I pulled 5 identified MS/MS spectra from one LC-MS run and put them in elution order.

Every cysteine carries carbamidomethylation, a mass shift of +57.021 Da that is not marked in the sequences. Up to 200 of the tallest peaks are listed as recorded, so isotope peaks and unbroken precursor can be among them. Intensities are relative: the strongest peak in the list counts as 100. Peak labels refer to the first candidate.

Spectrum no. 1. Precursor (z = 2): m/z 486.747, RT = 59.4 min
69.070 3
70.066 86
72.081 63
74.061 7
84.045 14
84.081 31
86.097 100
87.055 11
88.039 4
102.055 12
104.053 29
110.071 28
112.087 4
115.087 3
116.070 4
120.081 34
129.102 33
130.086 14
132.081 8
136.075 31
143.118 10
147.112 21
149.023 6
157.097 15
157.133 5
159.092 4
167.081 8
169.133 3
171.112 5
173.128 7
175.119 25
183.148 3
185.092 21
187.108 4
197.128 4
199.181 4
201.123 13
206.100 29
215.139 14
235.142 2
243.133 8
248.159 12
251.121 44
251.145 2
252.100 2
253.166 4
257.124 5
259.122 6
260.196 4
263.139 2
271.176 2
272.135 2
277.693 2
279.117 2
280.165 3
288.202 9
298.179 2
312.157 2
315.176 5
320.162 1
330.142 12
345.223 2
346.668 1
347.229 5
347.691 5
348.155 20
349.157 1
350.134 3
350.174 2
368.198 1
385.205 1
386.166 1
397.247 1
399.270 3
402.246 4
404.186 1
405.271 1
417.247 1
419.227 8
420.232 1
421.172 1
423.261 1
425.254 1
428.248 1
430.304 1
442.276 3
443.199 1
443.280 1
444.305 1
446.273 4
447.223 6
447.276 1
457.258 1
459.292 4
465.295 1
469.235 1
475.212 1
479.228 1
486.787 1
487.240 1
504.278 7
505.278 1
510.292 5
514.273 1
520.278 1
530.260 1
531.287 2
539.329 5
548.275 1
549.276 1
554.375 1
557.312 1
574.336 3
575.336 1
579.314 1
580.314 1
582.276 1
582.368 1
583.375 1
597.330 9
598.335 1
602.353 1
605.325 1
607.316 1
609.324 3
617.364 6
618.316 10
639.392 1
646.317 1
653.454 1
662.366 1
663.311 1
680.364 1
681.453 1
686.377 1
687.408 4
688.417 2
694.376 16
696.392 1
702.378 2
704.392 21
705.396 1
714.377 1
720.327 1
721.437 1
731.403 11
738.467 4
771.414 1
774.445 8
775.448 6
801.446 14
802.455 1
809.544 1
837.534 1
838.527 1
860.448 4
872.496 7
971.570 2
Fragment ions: 147.112 [y1] | 248.159 [y2] | 347.229 [y3] | 510.292 [y4] | 597.330 [y5] | 694.376 [y6] | 347.691 [y6 2+] | 279.117 [b2] | 129.102 [y1-H2O] | 130.086 [y1-NH3] | 579.314 [y5-H2O] | 251.121 [a2] | 330.142 [int PSY-H2O] | 348.155 [int PSY] | 350.174 [int SYV] | 447.223 [int PSYV] | 70.066 [imm(P)] | 72.081 [imm(V)] | 74.061 [imm(T)] | 84.081 [imm(K-NH3)] | 104.053 [imm(M)] | 120.081 [imm(F)] | 136.075 [imm(Y)] | 349.157 [int PSY M+1] | 580.314 [y5-H2O M+1] | 598.335 [y5 M+1]
Potential peptides:
1. MFPSYVTK [99%]
Bonds covered: 6 of 7; Source protein: Hexokinase (Q26609); Stretches of unproven order: M1-F2

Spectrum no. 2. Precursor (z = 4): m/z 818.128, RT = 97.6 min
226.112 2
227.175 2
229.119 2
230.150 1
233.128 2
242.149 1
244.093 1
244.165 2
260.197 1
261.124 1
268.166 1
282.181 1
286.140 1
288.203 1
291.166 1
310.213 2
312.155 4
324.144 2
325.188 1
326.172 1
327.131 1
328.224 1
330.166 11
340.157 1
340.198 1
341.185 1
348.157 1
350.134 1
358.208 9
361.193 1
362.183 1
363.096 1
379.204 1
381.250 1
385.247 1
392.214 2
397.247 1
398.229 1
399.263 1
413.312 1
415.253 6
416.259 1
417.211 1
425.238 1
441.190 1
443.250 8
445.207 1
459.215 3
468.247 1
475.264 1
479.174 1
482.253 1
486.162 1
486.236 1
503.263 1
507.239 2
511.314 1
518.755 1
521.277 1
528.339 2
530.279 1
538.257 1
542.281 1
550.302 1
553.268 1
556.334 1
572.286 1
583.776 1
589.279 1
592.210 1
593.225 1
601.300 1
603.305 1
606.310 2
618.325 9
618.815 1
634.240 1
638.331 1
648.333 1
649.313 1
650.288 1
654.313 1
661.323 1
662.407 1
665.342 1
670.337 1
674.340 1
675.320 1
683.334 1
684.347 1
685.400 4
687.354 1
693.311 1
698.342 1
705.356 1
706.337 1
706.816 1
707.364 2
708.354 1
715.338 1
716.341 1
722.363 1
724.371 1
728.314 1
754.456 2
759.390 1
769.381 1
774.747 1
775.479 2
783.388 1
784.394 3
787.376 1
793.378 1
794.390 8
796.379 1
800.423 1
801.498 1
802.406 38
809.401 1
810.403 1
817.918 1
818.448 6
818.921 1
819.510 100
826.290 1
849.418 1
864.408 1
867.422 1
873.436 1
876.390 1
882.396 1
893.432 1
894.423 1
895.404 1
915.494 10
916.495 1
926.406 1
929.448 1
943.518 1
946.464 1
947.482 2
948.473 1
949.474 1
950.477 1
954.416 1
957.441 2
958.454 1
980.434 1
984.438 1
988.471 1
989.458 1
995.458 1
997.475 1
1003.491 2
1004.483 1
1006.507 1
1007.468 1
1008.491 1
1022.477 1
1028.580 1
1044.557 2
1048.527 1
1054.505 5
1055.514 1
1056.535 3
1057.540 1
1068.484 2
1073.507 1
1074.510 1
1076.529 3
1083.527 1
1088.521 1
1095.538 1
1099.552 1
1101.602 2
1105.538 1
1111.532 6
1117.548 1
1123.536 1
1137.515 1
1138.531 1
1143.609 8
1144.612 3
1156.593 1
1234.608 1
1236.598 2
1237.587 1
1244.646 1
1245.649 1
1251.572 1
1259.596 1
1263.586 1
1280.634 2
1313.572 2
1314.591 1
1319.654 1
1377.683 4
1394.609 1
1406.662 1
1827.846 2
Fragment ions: 291.166 [y3] | 392.214 [y4] | 507.239 [y5] | 606.310 [y6] | 707.364 [y7] | 957.441 [y9] | 1054.505 [y10] | 1111.532 [y11] | 230.150 [b2] | 665.342 [b6] | 794.390 [b7] | 1022.477 [b9] | 1123.536 [b10] | 1236.598 [b11] | 618.815 [b11 2+] | 1827.846 [b16] | 589.279 [y6-NH3] | 518.755 [y10-H2O 2+] | 1105.538 [b10-H2O] | 553.268 [b10-H2O 2+] | 1319.654 [b12-H2O] | 724.371 [b13-H2O 2+] | 954.416 [b17-NH3 2+] | 1095.538 [a10] | 1055.514 [y10 M+1]
Potential peptides:
1. TKSPNHEDITLTQSCDPSFGPYSTVDTSGK [90%]
Bonds covered: 15 of 29; Stretches of unproven order: T1-K2, S3-H6, D8-I9, T12-D16, P17-F19, Y22-S23, S28-K30

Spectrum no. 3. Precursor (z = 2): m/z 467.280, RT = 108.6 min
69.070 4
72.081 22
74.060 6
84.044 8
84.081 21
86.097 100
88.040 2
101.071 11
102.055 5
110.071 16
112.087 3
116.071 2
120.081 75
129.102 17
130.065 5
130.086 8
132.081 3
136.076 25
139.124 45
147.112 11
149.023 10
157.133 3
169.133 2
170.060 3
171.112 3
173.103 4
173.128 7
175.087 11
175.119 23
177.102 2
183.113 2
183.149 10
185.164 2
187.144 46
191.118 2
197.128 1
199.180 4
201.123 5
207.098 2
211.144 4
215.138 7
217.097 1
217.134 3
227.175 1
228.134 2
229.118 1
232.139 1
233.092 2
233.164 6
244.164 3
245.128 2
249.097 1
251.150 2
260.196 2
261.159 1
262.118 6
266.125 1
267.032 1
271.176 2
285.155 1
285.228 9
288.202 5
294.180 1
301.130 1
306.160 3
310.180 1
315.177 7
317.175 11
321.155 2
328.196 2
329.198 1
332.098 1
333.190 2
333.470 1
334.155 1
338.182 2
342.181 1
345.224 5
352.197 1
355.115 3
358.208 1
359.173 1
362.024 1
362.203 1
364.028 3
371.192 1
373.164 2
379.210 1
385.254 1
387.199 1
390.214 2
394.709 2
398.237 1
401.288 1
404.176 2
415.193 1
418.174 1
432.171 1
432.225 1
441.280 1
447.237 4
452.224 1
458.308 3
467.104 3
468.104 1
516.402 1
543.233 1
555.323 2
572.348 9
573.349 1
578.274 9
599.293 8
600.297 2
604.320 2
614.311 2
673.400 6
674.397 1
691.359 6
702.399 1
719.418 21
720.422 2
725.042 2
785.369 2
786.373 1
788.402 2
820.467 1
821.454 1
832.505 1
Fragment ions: 175.119 [y1] | 288.202 [y2] | 345.224 [y3] | 458.308 [y4] | 572.348 [y5] | 719.418 [y6] | 832.505 [y7] | 215.138 [b2] | 362.203 [b3] | 271.176 [y2-NH3] | 328.196 [y3-NH3] | 441.280 [y4-NH3] | 555.323 [y5-NH3] | 197.128 [b2-H2O] | 74.060 [a1] | 187.144 [a2] | 171.112 [int LG] | 228.134 [int NL] | 233.164 [int LF-CO] | 261.159 [int LF] | 262.118 [int FN] | 285.155 [int NLG] | 398.237 [int NLGI] | 432.225 [int FNLG] | 86.097 [imm(L/I)] | 112.087 [imm(R-NH3)] | 120.081 [imm(F)] | 329.198 [y3-NH3 M+1] | 573.349 [y5 M+1] | 720.422 [y6 M+1]
Potential peptides:
1. TLFNLGIR [99%]
Bonds covered: 7 of 7; Stretches of unproven order: none
Probably mixed in: FPLMGGWK, charge 2, m/z 468.24; its peaks: 147.112 [y1] | 245.128 [b2] | 333.190 [y2] | 358.208 [b3] | 390.214 [y3] | 447.237 [y4] | 578.274 [y5] | 691.359 [y6]

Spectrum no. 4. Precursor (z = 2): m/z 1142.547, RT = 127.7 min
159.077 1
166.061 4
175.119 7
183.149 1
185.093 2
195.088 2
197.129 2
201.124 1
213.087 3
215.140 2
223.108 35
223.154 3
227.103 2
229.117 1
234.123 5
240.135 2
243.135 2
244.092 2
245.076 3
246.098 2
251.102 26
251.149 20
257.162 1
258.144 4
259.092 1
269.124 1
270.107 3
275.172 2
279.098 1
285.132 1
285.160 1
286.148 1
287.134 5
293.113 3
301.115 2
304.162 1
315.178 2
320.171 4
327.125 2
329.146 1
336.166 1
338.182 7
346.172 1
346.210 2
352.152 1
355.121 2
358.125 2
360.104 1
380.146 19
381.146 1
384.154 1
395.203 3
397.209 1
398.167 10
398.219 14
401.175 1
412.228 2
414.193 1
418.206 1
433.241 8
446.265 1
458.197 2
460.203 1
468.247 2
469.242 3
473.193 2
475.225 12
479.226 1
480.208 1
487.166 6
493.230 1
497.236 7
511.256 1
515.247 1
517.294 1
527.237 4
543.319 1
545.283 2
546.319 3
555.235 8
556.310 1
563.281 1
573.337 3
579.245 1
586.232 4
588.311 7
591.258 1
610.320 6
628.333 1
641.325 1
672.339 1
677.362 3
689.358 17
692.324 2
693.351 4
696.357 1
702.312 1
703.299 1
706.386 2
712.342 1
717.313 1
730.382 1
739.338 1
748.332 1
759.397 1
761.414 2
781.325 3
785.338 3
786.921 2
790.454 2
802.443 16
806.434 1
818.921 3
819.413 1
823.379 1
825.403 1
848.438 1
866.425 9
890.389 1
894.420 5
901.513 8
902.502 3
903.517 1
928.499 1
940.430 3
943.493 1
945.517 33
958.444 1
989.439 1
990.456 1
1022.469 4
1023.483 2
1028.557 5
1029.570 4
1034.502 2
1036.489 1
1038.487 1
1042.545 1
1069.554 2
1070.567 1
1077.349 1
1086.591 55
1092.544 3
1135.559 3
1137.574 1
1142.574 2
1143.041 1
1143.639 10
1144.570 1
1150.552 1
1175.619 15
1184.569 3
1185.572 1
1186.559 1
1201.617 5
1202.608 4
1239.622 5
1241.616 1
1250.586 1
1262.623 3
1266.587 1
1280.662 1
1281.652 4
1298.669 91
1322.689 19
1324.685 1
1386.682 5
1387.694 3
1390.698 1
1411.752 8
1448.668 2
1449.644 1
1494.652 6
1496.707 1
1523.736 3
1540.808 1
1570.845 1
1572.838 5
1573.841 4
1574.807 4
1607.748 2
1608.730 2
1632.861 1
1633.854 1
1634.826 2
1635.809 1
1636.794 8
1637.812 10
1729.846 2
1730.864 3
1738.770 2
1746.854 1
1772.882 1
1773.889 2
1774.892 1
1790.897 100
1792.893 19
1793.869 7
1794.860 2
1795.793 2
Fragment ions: 275.172 [y2] | 346.210 [y3] | 433.241 [y4] | 546.319 [y5] | 677.362 [y6] | 790.454 [y7] | 1034.502 [y9] | 1262.623 [y11] | 1390.698 [y12] | 1729.846 [y15] | 201.124 [b2] | 338.182 [b3] | 395.203 [b4] | 555.235 [b5] | 781.325 [b7] | 894.420 [b8] | 1022.469 [b9] | 1135.559 [b10] | 1250.586 [b11] | 1494.652 [b13] | 1607.748 [b14] | 1738.770 [b15] | 257.162 [y2-H2O] | 258.144 [y2-NH3] | 320.171 [b3-H2O] | 527.237 [a5] | 1730.864 [y15 M+1]
Potential peptides:
1. SLHGCPELQLDEDLMISAQK [90%]
Bonds covered: 15 of 19; Stretches of unproven order: S1-L2, P6-E7, E12-D13, Q19-K20

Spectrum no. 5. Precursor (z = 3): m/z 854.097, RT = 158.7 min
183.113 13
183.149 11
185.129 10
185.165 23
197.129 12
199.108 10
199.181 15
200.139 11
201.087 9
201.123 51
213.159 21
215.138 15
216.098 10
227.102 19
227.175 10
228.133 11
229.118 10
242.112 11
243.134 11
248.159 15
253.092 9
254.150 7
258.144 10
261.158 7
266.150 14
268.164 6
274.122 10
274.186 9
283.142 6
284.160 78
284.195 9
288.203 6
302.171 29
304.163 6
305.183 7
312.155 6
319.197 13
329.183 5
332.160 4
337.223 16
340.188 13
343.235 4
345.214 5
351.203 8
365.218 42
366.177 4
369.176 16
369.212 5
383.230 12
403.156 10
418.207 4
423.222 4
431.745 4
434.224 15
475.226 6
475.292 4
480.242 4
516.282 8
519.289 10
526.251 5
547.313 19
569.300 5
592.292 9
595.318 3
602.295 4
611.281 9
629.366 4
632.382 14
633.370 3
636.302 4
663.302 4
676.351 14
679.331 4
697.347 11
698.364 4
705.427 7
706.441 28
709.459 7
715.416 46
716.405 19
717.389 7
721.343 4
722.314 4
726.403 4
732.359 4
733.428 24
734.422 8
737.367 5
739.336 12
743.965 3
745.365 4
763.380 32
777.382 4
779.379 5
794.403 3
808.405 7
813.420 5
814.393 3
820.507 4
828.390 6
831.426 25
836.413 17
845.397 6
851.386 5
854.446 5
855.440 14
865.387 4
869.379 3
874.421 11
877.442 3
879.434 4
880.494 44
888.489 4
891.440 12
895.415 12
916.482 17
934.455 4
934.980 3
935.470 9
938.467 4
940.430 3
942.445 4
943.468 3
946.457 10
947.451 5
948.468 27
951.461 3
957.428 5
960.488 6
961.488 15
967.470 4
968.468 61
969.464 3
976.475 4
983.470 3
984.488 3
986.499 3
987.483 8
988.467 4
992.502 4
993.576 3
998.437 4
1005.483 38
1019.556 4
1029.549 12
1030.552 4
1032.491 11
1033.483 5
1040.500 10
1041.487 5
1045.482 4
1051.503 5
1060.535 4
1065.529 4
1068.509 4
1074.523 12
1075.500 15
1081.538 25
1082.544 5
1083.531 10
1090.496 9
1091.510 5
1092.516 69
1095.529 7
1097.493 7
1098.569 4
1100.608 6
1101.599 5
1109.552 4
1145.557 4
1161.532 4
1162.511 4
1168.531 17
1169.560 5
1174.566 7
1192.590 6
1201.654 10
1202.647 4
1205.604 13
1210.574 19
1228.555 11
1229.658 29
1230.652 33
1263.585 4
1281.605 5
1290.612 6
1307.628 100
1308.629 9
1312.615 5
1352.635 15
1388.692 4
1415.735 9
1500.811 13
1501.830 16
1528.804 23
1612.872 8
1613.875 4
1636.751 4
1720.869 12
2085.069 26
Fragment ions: 248.159 [y2] | 305.183 [y3] | 475.292 [y5] | 895.415 [y9] | 1032.491 [y10] | 1145.557 [y11] | 879.434 [y16 2+] | 916.482 [b8] | 1100.608 [b10] | 1229.658 [b11] | 1415.735 [b12] | 1528.804 [b13] | 934.455 [b16 2+] | 201.123 [y4-NH3 2+] | 763.380 [y8-NH3] | 814.393 [y15-NH3 2+] | 602.295 [b5-NH3] | 698.364 [b6-H2O] | 888.489 [a8] | 1201.654 [a11] | 1500.811 [a13] | 1202.647 [a11 M+1] | 1230.652 [b11 M+1]
Potential peptides:
1. YAIDRPSLIAEWLHDSM(+15.99)AGLGTK [90%]
Bonds covered: 11 of 22; Stretches of unproven order: Y1-S7, I9-A10, D15-S16, M17-A18, G19-L20, T22-K23

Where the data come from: Sample origin: Schistosoma mansoni. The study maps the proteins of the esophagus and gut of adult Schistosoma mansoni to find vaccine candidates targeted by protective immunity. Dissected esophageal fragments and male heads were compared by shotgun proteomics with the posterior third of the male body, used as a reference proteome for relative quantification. Protease for the digest: trypsin.